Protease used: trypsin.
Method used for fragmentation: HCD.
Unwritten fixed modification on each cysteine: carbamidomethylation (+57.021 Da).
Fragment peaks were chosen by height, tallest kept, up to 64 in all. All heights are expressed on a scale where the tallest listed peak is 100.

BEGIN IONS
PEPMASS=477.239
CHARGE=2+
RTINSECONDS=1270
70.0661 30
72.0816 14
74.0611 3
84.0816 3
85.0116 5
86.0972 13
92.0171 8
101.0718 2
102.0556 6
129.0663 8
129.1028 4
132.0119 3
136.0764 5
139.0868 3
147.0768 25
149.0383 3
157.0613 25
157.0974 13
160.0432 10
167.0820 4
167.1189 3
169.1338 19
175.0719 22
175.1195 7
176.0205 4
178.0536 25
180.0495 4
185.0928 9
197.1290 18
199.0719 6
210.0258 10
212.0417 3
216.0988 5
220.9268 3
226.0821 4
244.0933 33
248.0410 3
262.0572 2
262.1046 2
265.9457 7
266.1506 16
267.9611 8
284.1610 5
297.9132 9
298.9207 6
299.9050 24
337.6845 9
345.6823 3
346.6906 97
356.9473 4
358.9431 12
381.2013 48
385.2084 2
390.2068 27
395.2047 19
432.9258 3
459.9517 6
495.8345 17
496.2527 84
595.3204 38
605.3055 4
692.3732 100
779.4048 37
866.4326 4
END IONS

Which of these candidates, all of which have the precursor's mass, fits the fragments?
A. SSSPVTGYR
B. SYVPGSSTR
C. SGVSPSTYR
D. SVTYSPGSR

Pick A, SSSPVTGYR. Matches among the b and y ions: 11 for A, 2 for B, 2 for C and 2 for D.

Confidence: secure
Fragment ions:
- y1, 175.12
- y3, 395.20
- y4, 496.25
- y5, 595.32
- y6, 692.37
- y6(2+), 346.69
- y7, 779.40
- y7(2+), 390.21
- y8, 866.43
- b2, 175.07
- b3, 262.10
- y6-H2O(2+), 337.68
- y7-H2O(2+), 381.20
- b2-H2O, 157.06
- b3-H2O, 244.09
- a2, 147.08
- int(SP-CO), 157.10
- int(SP-H2O), 167.08
- int(PV-CO), 169.13
- int(SP), 185.09
- int(PV), 197.13
- int(SPV-H2O), 266.15
- int(SPV), 284.16
- int(SPVT), 385.21
- imm(P), 70.07
- imm(V), 72.08
- imm(T), 74.06
- imm(Y), 136.08